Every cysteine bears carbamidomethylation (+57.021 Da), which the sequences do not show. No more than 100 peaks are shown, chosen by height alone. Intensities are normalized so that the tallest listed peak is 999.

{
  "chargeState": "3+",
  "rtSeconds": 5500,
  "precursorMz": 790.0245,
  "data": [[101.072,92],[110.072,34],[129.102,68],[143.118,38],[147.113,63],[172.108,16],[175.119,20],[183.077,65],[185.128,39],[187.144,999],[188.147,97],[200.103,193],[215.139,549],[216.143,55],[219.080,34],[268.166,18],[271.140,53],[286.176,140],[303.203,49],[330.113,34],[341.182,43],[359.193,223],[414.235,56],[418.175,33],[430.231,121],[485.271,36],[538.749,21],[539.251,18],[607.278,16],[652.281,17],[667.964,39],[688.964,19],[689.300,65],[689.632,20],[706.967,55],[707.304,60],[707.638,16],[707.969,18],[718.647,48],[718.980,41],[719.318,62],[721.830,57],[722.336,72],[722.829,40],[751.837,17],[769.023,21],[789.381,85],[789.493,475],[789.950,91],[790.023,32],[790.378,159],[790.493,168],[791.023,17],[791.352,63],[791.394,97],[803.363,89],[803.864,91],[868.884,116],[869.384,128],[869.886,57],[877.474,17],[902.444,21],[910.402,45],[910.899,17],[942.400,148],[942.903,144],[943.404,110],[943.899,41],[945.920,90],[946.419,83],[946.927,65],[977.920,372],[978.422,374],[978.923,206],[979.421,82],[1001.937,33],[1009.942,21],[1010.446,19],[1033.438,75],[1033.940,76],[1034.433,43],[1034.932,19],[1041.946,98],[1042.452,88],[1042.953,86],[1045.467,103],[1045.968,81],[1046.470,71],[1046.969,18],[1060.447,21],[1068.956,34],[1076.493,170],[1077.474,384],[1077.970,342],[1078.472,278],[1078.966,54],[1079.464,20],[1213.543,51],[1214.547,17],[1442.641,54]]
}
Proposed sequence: TLAQAM[Oxidation]MYTQHPEQYEAPDK (high)
Mods: oxidation on M6 | Elemental formula: C102H154N26O35S2 | Calculated monoisotopic mass: 2367.0511 Da | Mass error: +0.2 ppm | Matched intensity: 80% | Bonds covered: 13 of 19 | Source protein: Transportin-2 (TNPO2, O14787) | Measured neutral mass: 2367.052 Da | Order not fixed by the main ion series: T1-L2, T9-Q10, P12-Q14, Y15-E16, P18-D19
Ions assigned: 187.14 (a2), 215.14 (b2), 1077.47 (y18++), 978.42 (y16++ iso1), 977.92 (y16++), 1077.97 (y18++ iso1), 1078.47 (y18++ iso2), 359.19 (y3), 978.92 (y16++ iso2), 200.10 (internal AQ), 1076.49 (y9), 942.40 (y15++), 942.90 (y15++ iso1), 286.18 (b3), 869.38 (y14++ iso1), 430.23 (y4), 868.88 (y14++), 943.40 (y15++ iso2), 1045.47 (y18-CH4SO++), 1041.95 (y17++), 188.15 (a2 iso1), 101.07 (immonium Q), 803.86 (y13++ iso1), 945.92 (y16-CH4SO++), 803.36 (y13++), 1042.45 (y17++ iso1), 1042.95 (y17++ iso2), 946.42 (y16-CH4SO++ iso1), 979.42 (y16++ iso3), 1045.97 (y18-CH4SO++ iso1), 1033.94 (y17-NH3++ iso1), 1033.44 (y17-NH3++), 722.34 (y6), 1046.47 (y18-CH4SO++ iso2), 129.10 (y1-H2O), 946.93 (y16-CH4SO++ iso2), 147.11 (y1), 719.32 (y18+++ iso2), 869.89 (y14++ iso2), 721.83 (y12++), 414.24 (b4), 216.14 (b2 iso1), 1078.97 (y18++ iso3), 271.14 (internal AQA), 1213.54 (y10), 718.65 (y18+++), 910.40 (y15-CH4SO++), 341.18 (y3-H2O), 1034.43 (y17-NH3++ iso2), 718.98 (y18+++ iso1), 943.90 (y15++ iso3), 185.13 (internal LA), 485.27 (b5), 110.07 (immonium H), 1068.96 (y18-NH3++), 219.08 (internal AM[Oxidation]), 418.18 (internal AQAM[Oxidation]), 790.02 (prec+++), 538.75 (y9++), 1034.93 (y17-NH3++ iso3), 1046.97 (y18-CH4SO++ iso3), 268.17 (b3-H2O), 539.25 (y9++ iso1), 1214.55 (y10 iso1), 910.90 (y15-CH4SO++ iso1), 172.11 (internal AQ-CO), 607.28 (y10++)

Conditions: Sample source (organism): Homo sapiens. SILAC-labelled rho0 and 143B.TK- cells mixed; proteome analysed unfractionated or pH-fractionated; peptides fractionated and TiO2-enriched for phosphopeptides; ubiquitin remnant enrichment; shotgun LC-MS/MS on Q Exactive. The digest was prepared with trypsin. Precursors were fragmented using HCD.